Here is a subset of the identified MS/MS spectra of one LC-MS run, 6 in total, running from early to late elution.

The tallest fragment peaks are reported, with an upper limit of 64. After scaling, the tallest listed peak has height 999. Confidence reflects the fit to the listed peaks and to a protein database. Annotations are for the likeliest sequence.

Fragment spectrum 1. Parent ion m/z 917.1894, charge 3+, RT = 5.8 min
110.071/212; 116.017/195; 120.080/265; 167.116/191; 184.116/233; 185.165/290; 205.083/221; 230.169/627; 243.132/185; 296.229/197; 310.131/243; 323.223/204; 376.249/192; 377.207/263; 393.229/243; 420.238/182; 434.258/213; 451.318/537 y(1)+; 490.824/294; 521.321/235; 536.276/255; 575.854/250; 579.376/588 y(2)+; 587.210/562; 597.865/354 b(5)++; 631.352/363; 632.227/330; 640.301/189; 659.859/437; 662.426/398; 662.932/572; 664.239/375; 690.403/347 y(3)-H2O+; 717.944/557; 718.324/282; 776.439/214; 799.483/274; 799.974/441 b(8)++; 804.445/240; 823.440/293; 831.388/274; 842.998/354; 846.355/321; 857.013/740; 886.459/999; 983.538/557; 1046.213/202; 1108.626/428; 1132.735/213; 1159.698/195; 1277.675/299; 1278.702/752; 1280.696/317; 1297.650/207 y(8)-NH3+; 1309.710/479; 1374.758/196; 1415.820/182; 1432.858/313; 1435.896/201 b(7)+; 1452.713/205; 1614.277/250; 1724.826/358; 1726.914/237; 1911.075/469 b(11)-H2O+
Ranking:
1. [TMTpro]-K[TMTpro]VEQTIQYNSELEQK[TMTpro] (prob. 90%)
Backbone bonds with an ion: 5 of 14
Observed mass: 2748.546 Da
Order taken from the database: K1-T5, I6-Q7, N9-E13

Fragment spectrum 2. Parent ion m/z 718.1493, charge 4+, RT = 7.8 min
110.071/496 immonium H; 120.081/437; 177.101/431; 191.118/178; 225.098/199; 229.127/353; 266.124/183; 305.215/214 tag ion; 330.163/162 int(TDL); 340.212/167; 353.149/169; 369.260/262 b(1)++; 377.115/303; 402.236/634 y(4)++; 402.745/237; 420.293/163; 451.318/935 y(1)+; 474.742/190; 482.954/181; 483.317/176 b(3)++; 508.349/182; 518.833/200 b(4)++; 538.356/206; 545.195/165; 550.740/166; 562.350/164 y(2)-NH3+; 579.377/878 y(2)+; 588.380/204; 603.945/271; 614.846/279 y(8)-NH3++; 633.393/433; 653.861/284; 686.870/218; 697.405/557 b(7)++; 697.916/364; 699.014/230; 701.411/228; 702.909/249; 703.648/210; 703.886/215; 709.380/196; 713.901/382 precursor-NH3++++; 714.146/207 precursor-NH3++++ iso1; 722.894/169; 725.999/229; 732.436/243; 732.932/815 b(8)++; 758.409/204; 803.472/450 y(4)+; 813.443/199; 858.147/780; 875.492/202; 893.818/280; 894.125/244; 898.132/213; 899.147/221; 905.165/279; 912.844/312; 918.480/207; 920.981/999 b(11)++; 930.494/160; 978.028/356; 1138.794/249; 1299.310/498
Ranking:
1. [TMTpro]-K[TMTpro]VEALDEAC[Carbamidomethyl]TDLLSHQK[TMTpro] (prob. 99%)
Backbone bonds with an ion: 9 of 16
Observed mass: 2868.568 Da
Order taken from the database: V2-E3, L5-E7, C9-D11, S14-H15

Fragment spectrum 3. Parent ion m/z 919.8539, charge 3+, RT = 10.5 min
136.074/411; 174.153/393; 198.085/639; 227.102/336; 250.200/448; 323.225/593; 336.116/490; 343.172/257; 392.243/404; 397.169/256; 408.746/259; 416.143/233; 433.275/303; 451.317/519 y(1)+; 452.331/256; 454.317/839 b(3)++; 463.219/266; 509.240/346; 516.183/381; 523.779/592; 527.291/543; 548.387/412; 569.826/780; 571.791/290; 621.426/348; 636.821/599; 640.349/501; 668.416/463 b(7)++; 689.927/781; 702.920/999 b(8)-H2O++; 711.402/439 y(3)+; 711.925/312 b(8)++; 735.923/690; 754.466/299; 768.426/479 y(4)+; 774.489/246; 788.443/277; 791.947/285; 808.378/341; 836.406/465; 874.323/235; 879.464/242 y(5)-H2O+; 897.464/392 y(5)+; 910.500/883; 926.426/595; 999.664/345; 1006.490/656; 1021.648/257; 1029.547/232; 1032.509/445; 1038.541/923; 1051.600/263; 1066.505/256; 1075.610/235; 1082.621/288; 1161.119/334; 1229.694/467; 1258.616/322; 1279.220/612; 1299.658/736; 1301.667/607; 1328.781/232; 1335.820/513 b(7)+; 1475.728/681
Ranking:
1. [TMTpro]-LK[TMTpro]GDVDVSLPEVEGEMK[TMTpro] (prob. 90%)
Backbone bonds with an ion: 7 of 16
Observed mass: 2756.540 Da
Order taken from the database: L1-G3, D4-V7, L9-V12, E15-M16

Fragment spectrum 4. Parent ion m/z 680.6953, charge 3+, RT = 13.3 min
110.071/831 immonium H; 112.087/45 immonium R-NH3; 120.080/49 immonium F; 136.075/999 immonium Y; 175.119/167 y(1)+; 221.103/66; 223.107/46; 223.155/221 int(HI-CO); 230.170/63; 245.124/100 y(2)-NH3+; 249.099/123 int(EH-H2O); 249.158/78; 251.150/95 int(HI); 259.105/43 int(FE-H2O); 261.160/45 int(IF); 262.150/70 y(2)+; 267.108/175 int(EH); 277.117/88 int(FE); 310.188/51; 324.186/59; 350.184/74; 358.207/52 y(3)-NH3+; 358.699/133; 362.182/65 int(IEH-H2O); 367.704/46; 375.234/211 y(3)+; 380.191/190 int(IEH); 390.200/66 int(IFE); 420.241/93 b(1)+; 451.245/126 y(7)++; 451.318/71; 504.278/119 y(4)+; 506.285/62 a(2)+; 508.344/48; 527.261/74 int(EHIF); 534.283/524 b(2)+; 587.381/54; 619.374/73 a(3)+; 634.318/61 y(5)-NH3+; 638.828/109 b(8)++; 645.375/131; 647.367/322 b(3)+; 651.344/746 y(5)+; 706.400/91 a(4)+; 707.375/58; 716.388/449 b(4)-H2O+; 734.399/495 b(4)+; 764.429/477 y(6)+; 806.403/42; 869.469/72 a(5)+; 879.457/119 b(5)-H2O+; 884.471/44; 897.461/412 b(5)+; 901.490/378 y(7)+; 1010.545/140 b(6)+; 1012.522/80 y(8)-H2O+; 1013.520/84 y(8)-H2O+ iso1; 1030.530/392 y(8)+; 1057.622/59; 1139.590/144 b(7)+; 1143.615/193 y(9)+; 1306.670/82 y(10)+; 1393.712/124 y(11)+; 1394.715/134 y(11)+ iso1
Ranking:
1. [TMTpro]-DNLSYIEHIFEISR (prob. 99%)
Backbone bonds with an ion: 13 of 13
Observed mass: 2039.064 Da
Order taken from the database: none

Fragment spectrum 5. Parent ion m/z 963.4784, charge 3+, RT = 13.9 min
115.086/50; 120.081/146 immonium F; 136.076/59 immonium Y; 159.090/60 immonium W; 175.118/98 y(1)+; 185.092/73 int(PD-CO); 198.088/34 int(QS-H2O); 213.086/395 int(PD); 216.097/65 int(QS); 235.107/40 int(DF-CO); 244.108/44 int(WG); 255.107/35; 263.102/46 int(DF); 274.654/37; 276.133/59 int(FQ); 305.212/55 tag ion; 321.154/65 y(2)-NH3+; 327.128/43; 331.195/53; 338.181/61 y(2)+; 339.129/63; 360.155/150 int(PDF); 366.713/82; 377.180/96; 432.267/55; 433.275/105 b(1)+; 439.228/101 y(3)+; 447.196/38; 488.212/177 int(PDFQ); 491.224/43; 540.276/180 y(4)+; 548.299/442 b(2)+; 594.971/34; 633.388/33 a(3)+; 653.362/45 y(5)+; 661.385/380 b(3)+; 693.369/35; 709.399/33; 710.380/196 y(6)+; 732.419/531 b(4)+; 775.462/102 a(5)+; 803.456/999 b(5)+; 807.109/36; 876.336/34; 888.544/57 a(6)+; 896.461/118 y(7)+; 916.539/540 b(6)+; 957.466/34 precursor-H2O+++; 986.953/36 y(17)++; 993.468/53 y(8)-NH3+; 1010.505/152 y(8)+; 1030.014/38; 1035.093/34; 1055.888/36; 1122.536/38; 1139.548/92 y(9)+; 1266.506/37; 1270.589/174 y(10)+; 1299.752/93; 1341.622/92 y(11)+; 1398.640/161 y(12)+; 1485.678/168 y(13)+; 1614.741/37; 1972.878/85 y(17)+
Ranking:
1. [TMTpro]-QDLAAIPDFQSGAMENWGLTTYR (prob. 99%)
Backbone bonds with an ion: 19 of 22
Observed mass: 2887.413 Da
Order taken from the database: P7-Q10

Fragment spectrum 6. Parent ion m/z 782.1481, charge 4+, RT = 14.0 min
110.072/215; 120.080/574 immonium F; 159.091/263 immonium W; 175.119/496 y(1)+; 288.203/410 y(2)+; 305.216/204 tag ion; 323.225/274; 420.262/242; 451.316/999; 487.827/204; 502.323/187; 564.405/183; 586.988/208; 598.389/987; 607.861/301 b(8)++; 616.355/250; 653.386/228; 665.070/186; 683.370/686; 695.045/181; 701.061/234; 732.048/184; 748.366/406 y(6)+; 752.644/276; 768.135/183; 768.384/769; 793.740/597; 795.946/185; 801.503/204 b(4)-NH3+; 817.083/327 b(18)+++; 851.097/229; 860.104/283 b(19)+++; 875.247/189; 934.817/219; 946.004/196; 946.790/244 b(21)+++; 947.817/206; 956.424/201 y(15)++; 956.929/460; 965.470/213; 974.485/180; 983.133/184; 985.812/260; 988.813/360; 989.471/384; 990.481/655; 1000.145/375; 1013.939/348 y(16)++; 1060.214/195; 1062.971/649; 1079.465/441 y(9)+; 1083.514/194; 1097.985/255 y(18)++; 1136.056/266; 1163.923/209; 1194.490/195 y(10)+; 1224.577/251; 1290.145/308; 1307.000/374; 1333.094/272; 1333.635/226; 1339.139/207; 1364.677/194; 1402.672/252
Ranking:
1. [TMTpro]-RPLFLAPDFDRWLDESDAEMELR (prob. 90%)
Backbone bonds with an ion: 10 of 22
Observed mass: 3124.563 Da
Order taken from the database: R1-L5, A6-P7, F9-L13, E15-D17, M20-E21

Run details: Sample origin: Homo sapiens. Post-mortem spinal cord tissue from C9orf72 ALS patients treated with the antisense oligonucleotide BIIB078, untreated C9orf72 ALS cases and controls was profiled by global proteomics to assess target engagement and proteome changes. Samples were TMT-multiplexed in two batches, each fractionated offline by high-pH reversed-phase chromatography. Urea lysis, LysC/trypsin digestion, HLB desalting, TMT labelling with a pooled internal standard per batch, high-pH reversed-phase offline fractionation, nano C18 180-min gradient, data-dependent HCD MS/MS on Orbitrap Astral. Sample details: run type: fraction series; material: spinal cord tissue; extract: high-pH reversed-phase peptide fraction; fraction: 86. The digestion used trypsin. Which instrument and fragmentation? Orbitrap Astral and HCD.